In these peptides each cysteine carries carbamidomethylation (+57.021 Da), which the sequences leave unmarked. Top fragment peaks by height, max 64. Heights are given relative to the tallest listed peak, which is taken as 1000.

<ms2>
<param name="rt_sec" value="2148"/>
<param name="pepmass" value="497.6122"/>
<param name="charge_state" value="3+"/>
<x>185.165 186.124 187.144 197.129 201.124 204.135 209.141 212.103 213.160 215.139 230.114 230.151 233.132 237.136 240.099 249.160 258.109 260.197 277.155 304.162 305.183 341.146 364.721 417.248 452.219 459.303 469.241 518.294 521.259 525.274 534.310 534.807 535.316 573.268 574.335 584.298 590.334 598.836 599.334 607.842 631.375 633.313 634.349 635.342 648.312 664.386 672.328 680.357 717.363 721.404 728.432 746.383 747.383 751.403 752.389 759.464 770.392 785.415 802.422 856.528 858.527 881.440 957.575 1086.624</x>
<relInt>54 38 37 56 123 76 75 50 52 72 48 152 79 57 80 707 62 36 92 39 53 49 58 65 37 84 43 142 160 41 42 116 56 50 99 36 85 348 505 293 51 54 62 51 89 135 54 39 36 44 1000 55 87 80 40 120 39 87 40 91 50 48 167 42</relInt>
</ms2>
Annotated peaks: 304.162 (y2 +ER) | 417.248 (y3 +L) | 518.294 (y4 +T) | 631.375 (y5 +L) | 728.432 (y6 +P) | 364.721 (y6^2+) | 856.528 (y7 +K) | 957.575 (y8 +T) | 1086.624 (y9 +Q[Deamidated]) | 607.842 (y10^2+ +Q) | 664.386 (y11^2+ +I) | 277.155 (b2 +YI) | 534.807 (y9-18^2+) | 598.836 (y10-18^2+) | 599.334 (y10-17^2+) | 249.160 (a2) | 187.144 (internal LT-28) | 197.129 (internal LT-18) | 215.139 (internal LT) | 230.114 (internal QQ[Deamidated]-28) | 230.151 (internal TK) | 258.109 (internal QQ[Deamidated])
Best candidate: YIQQ[Deamidated]TKPLTLER - fair / YIQ[Deamidated]QTKPLTLER - speculative
Localization is not certain.
Protein's organism: Homo sapiens

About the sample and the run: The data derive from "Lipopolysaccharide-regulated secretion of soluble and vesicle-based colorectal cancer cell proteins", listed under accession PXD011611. This sample is of Homo sapiens origin. Sample conditions: health: colorectal cancer. Protease: trypsin. Instrument: Q Exactive, HCD.